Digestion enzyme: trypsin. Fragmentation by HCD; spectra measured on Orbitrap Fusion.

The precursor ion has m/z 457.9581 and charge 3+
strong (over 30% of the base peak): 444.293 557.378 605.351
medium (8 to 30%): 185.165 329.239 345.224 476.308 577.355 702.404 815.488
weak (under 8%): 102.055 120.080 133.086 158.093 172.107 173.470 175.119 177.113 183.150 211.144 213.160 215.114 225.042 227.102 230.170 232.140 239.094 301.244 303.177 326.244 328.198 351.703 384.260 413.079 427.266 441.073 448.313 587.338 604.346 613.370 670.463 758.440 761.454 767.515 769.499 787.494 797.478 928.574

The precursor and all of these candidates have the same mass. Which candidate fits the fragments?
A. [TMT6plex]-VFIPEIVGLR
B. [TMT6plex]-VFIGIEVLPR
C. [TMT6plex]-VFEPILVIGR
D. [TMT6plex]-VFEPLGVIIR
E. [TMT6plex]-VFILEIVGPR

Chosen: C ([TMT6plex]-VFEPILVIGR). Matched fragment ions of the b and y series: 8 for A, 4 for B, 14 for C, 10 for D and 3 for E.

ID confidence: firm, 99%
Matched peaks:
m/z 605.351: b3
m/z 557.378: y5
m/z 444.293: y4
m/z 476.308: b2
m/z 815.488: b5
m/z 345.224: y3
m/z 702.404: b4
m/z 329.239: b1
m/z 185.165: int LV-CO
m/z 577.355: a3
m/z 232.140: y2
m/z 787.494: a5
m/z 670.463: y6
m/z 175.119: y1
m/z 183.150: int PI-CO
m/z 213.160: int LV
m/z 328.198: y3-NH3
m/z 767.515: y7
m/z 215.114: y2-NH3
m/z 928.574: b6
m/z 230.170: whole tag
m/z 102.055: immonium E
m/z 301.244: a1
m/z 158.093: y1-NH3
m/z 448.313: a2
m/z 797.478: b5-H2O
m/z 211.144: int PI
m/z 120.080: immonium F
m/z 587.338: b3-H2O
m/z 427.266: y4-NH3
m/z 227.102: int EP
m/z 384.260: y7++
m/z 326.244: int ILV